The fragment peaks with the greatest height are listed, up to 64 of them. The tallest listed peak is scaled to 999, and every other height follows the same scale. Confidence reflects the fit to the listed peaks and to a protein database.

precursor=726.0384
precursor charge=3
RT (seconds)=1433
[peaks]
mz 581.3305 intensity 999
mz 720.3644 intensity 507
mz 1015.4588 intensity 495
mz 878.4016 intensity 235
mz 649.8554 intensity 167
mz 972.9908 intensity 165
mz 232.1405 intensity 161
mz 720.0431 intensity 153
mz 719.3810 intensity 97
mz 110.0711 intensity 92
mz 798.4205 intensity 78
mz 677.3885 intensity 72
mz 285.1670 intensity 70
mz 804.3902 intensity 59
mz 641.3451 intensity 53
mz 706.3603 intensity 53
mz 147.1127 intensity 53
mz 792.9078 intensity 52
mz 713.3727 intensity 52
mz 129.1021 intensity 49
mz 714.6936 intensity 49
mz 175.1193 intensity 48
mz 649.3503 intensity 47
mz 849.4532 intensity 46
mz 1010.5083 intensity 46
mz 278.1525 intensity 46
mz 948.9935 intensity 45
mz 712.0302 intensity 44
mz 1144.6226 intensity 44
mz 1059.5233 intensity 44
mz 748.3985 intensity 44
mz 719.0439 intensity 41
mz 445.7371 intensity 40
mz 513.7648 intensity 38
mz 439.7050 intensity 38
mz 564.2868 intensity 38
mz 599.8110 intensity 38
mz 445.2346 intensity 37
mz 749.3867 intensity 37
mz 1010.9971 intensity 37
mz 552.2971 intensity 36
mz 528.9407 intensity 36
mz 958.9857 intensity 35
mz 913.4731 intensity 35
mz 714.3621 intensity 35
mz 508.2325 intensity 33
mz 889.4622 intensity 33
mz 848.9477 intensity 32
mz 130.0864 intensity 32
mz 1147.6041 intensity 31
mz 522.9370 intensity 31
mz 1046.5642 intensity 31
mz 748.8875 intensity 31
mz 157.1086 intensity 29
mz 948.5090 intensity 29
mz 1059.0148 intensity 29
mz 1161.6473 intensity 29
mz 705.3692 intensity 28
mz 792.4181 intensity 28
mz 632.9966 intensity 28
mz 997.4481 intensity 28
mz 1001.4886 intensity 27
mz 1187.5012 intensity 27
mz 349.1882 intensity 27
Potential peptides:
1. RQRQPPLLGDHPAEYGEGR (very strong, 99%)
Modified residues: none
Chemical formula: C93H146N32O29
Calculated mass: 2175.0933 Da
Bond coverage: 9 of 18
Protein: Heterogeneous nuclear ribonucleoprotein L (Hnrnpl, G5E924)
Residues: 292-310
Taxon: Mus musculus
Measured neutral mass: 2175.093 Da
Assigned peaks: 110.0711 is imm H; 157.1086 is y1-18; 175.1193 is y1; 232.1405 is y2; 285.1670 is b2; 439.7050 is y8^2; 508.2325 is y9^2; 552.2971 is b4-17; 581.3305 is b10^2; 641.3451 is b11-17^2; 649.3503 is b5-17; 649.8554 is b11^2; 720.0431 is p-18^3; 720.3644 is p-17^3; 798.4205 is b14^2; 804.3902 is y15^2; 878.4016 is y8; 972.9908 is b17^2; 997.4481 is y9-18; 1001.4886 is b18^2; 1010.5083 is y18^2; 1015.4588 is y9; 1144.6226 is b10-17; 1161.6473 is b10; 1187.5012 is y11

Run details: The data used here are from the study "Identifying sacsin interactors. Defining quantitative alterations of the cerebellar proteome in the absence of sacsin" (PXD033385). Organisms in this study: Homo sapiens and Mus musculus. Sample conditions: strain: C57BL/6; material: cerebellum; genotype: wild type; extract: whole tissue lysate (8 M urea); method: Orbitrap Exploris 480. Cleaved with trypsin. For these spectra the fragmentation method was HCD.